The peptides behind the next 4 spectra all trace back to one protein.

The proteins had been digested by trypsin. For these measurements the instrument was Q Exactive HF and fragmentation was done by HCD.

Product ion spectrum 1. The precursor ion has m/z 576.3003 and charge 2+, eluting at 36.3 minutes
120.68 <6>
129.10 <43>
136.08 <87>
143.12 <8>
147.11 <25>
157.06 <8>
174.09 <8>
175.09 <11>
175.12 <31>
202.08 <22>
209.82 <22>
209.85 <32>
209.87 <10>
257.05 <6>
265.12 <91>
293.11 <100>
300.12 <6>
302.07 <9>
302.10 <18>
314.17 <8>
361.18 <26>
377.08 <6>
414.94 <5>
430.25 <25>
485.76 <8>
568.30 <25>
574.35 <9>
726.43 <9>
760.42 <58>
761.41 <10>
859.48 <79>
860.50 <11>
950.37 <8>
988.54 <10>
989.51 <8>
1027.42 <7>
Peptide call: YEVGEGIEKK, secure
Interpreted peaks: y_1 +K (147.11); y_5 (574.35); y_7 +GE (760.42); y_8 +V (859.48); y_8^2 (430.25); y_9 +E (988.54); b_2 +YE (293.11); y_1-H2O (129.10); y_9-H2O^2 (485.76); a_2 (265.12); Y immonium (136.08)

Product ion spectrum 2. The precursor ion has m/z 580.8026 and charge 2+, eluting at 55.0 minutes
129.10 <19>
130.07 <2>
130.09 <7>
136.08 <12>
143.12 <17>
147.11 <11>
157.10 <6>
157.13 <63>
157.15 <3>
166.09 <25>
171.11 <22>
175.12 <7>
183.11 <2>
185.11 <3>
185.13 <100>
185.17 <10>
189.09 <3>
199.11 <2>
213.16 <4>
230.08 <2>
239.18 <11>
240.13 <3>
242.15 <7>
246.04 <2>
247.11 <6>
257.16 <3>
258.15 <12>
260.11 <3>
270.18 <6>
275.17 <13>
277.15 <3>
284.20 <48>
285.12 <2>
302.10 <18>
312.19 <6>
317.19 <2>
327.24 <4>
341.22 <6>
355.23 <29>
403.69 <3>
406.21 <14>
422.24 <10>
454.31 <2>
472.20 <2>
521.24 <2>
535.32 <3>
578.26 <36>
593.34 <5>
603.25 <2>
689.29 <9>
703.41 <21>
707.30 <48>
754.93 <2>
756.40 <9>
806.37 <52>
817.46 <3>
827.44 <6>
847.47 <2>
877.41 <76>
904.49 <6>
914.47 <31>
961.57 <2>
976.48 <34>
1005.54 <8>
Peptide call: ALVAVEGDMQK, secure
Interpreted peaks: y_1 +K (147.11); y_2 +Q (275.17); y_3 +M (406.21); y_4 +D (521.24); y_5 +G (578.26); y_6 +E (707.30); y_7 +V (806.37); y_7^2 (403.69); y_8 +A (877.41); y_9 +V (976.48); b_2 +AL (185.13); b_3 +V (284.20); b_4 +A (355.23); b_5 +V (454.31); y_1-H2O (129.10); y_1-NH3 (130.09); y_2-H2O (257.16); y_2-NH3 (258.15); y_6-H2O (689.29); a_2 (157.13); a_4 (327.24); int VA-CO (143.12); int VA (171.11); int LV-CO (185.17); int LV (213.16); int MQ (260.11); int VAV (270.18); int EGD (302.10)

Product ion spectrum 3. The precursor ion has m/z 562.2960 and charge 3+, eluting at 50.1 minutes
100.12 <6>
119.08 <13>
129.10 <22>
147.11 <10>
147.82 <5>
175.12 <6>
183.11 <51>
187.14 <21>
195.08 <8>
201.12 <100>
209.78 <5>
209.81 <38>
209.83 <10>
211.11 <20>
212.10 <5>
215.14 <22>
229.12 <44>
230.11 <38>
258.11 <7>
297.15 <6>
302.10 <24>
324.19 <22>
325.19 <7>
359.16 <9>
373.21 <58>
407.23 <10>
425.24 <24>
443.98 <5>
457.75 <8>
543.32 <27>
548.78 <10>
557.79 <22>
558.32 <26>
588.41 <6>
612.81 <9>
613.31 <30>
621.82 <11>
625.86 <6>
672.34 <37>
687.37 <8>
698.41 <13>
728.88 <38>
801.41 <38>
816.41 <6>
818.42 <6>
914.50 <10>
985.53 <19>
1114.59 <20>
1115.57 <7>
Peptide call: EVLTQEALNEGKPEK, secure
Interpreted peaks: y_1 +K (147.11); y_3 +PE (373.21); y_5 +GK (558.32); y_6 +E (687.37); y_7 +N (801.41); y_8 +L (914.50); y_8^2 (457.75); y_9 +A (985.53); y_10 +E (1114.59); y_10^2 (557.79); y_11^2 +Q (621.82); y_12^2 +T (672.34); y_13^2 +L (728.88); b_2 +EV (229.12); y_1-H2O (129.10); y_10-H2O^2 (548.78); y_11-H2O^2 (612.81); y_11-NH3^2 (613.31); b_2-H2O (211.11); b_3-H2O (324.19); b_4-H2O (425.24); a_2 (201.12); int LT-CO (187.14); int LT (215.14); int TQ (230.11); int QE (258.11); int TQE (359.16)

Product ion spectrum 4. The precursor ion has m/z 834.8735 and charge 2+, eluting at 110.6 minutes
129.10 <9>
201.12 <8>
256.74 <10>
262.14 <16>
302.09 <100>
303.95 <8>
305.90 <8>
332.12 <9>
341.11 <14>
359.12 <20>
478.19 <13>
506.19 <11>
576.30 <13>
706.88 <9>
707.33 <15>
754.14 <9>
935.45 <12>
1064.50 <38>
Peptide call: EDNFVEEVMSQVKD, secure
Interpreted peaks: y_2 +KD (262.14); y_5 +SQV (576.30); y_6 +M (707.33); y_8 +EV (935.45); y_9 +E (1064.50); b_3 +EDN (359.12); b_4 +F (506.19); b_3-H2O (341.11); a_4 (478.19)

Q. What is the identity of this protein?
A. Elongation factor Ts (tsf, A0A3Q8CM13, Liquorilactobacillus hordei).

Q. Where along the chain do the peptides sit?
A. ALVAVEGDMQK (26-36), EVLTQEALNEGKPEK (206-220), YEVGEGIEKK (269-278), EDNFVEEVMSQVKD (279-292).

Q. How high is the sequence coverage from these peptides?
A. A total of 50 of 292 residues (17%).